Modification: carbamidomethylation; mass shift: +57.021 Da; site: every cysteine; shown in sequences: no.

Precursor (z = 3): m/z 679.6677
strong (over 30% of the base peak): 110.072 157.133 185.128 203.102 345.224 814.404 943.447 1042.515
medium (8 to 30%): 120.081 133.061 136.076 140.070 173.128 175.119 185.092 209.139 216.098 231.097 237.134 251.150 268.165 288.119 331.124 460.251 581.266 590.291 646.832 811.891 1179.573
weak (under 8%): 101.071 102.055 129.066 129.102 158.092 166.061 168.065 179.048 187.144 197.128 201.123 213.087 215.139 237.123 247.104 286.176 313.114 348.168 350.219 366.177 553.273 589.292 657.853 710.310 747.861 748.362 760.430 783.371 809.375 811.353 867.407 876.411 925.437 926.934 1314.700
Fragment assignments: y1 at 175.119; y3 at 345.224; y4 at 460.251; y5 at 589.292; y7 at 814.404; y8 at 943.447; y9 at 1042.515; y10 at 1179.573; y10 2+ at 590.291; y11 2+ at 646.832; y13 2+ at 747.861; y15 2+ at 811.891; y16 2+ at 876.411; y17 2+ at 926.934; b2 at 185.128; b3 at 286.176; y1-NH3 at 158.092; y8-H2O at 925.437; y16-H2O 2+ at 867.407; b3-H2O at 268.165; a2 at 157.133; internal GA at 129.066; internal LT-CO at 187.144; internal LT-H2O at 197.128; internal TE-CO at 203.102; internal HV-CO at 209.139; internal TE-H2O at 213.087; internal LT at 215.139; internal GAS at 216.098; internal TE at 231.097; internal HV at 237.134; internal IH at 251.150; internal TEG at 288.119; internal GASD at 331.124; internal IHV at 350.219; internal DIH at 366.177; immonium Q at 101.071; immonium E at 102.055; immonium H at 110.072; y13 2+ 13C at 748.362
Rank 1: ALTEGASDIHVEPQEDGLR
Match probability: 0.99
Mods: none | Molecular formula: C85H137N25O33 | Precursor mass error: +0.1 ppm | Backbone bonds with an ion: 13 of 18 | Order not fixed by the main ion series: A1-L2, G5-A6, S7-D8, P13-Q14, G17-L18

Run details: Biological source: Synechococcus elongatus PCC 7942 = FACHB-805. Conditions of this sample: strain: PCC 7942; material: isolated thylakoid membranes; genotype: wild type; medium: BG11; treatment: growth light (40 µmol photons m-2 s-1); time: 14 days. Digestion of the proteins employed trypsin. Tandem mass spectra were obtained on Q Exactive.